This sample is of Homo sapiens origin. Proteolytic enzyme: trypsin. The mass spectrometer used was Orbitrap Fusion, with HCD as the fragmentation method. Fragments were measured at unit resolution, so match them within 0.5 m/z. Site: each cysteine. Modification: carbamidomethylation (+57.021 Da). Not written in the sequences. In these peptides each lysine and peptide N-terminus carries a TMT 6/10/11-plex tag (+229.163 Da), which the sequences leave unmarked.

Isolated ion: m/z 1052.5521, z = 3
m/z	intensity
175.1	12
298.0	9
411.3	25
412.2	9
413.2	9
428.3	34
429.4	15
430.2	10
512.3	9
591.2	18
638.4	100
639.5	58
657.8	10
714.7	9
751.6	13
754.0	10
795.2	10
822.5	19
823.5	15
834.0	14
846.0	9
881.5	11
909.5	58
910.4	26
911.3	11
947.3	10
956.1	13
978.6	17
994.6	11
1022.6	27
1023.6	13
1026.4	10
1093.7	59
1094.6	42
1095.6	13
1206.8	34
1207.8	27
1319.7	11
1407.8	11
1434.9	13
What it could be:
- MTEFGNLALIDQDAGQEDGVAIPLPGVR, probability 90%
Modifications: only the fixed ones
Calculated monoisotopic mass: 3154.6172 Da
Precursor error: +5.5 ppm
Bonds covered: 14 of 27
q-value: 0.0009
From protein: Periodic tryptophan protein 2 homolog (PWP2, Q15269)
Species: Homo sapiens
Precursor neutral mass: 3154.634 Da
Order not shown by the fragments: M1-E3, F4-N6, A8-L9, Q12-A14, G15-E17, G19-V20, P23-L24, P25-V27
Peak assignments: y6 = 638.4, y11 = 1093.7, b6 = 909.5, y11 M+1 = 1094.6, b9 = 1206.8, y4 = 428.3, b9 M+1 = 1207.8, b7 = 1022.6, b6 M+1 = 910.4, y4-NH3 = 411.3, y8 = 822.5, b3 = 591.2, y10 = 978.6, y7 = 751.6, b7 M+1 = 1023.6, b11 = 1434.9, y1 = 175.1, b10 = 1319.7, y14 = 1407.8, a6 = 881.5, a7 = 994.6, y4-NH3 M+1 = 412.2